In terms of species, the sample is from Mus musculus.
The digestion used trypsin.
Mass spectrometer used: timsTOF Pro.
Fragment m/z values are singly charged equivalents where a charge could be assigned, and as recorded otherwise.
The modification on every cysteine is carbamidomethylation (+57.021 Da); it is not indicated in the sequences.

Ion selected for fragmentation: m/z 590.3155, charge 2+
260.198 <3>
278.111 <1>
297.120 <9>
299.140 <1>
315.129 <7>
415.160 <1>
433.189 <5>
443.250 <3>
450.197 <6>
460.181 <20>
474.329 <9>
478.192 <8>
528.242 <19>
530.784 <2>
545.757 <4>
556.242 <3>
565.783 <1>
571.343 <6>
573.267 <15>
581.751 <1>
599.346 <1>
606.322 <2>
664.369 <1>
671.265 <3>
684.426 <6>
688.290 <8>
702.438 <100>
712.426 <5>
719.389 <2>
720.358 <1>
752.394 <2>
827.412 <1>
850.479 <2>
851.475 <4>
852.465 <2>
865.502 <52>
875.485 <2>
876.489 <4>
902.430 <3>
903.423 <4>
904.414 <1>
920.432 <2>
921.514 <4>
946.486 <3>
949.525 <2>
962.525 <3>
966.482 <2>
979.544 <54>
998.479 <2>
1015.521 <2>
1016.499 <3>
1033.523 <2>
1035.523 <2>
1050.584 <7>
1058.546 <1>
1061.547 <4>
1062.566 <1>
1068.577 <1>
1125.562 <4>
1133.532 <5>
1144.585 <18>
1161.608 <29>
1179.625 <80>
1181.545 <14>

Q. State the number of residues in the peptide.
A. Length: 9 residues.

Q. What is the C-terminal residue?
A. K, that is, lysine.

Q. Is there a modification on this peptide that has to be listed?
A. Yes (hydroxyisobutyrylation on K7).

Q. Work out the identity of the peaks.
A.
260.198  y2 +IK
474.329  y3 +K(hib)
702.438  y5 +ID
865.502  y6 +Y
979.544  y7 +N
1050.584  y8 +A
315.129  b3 +EAN
478.192  b4 +Y
920.432  b7 +IDK(hib)
1033.523  b8 +I
571.343  y4-H2O
684.426  y5-H2O
962.525  y7-NH3
297.120  b3-H2O
460.181  b4-H2O
573.267  b5-H2O
688.290  b6-H2O
902.430  b7-H2O
1016.499  b8-NH3
450.197  a4
1179.625  parent
278.111  internal-NY
443.250  internal-IDK(hib)

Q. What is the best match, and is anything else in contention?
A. EANYIDK(hib)IK (probable, 90%)